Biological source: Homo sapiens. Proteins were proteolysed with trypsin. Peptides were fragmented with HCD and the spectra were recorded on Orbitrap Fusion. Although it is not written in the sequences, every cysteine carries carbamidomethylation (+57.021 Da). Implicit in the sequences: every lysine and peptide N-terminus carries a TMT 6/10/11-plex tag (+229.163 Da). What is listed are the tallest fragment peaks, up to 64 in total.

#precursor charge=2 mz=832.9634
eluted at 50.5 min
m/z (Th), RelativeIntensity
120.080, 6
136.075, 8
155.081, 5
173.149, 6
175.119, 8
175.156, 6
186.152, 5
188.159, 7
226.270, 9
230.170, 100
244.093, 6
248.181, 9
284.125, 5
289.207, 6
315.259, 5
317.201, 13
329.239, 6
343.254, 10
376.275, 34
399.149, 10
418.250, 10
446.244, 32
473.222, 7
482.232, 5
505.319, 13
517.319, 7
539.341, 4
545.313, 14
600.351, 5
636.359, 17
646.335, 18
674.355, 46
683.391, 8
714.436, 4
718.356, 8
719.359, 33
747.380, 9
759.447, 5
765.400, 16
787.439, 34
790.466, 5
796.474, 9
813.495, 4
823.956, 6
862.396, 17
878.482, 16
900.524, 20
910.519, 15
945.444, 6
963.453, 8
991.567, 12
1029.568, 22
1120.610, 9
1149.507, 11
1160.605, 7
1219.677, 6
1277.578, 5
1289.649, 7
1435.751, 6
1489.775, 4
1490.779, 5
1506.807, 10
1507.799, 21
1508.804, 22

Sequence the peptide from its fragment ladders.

Precursor m/z 832.9634, charge 2+, neutral mass 1663.912 Da.

The y-ion series, read from the C-terminus, with a start of 19.018 (water plus a proton):
y1 376.275: +357.257 = K(+229.16)
y2 505.319: +129.044 = E
y3 636.359: +131.040 = M
y4 765.400: +129.041 = E
y5 878.482: +113.082 = L/I
y6 991.567: +113.085 = L/I
y7 1120.610: +129.043 = E
y8 1219.677: +99.067 = V
Gap from the last y ion to MH+: 445.24 = tentatively D + T, or E + S, after taking off the terminal +229.16, order unknown

The b-ion series, read from the N-terminus, with a start of 1.007 (one proton):
b1 317.201: +316.194 = S with the terminal +229.16
b2 446.244: +129.043 = E
b3 545.313: +99.069 = V
b4 674.355: +129.042 = E
b5 787.439: +113.084 = L/I
b6 900.524: +113.085 = L/I
b7 1029.568: +129.044 = E
b8 1160.605: +131.037 = M
b9 1289.649: +129.044 = E
Step from the last b ion to MH+ less water: 357.26 = K(+229.16)

Matched to SEVELLEMEK, 1663.911 Da calc. The mass differences alone cannot distinguish L from I.

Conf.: secure, 99%
Peak identities:
cleaved tag	230.170
b4+	674.355
b5+	787.439
y1+	376.275
b2+	446.244
b7+	1029.568
b6+	900.524
y3+	636.359
y4+	765.400
y5+	878.482
b3+	545.313
b1+	317.201
y2+	505.319
y6+	991.567
a2+	418.250
y7+	1120.610
a3+	517.319
b8+	1160.605
b9+	1289.649
y8+	1219.677
a1+	289.207
parent-H2O++	823.956
a5+	759.447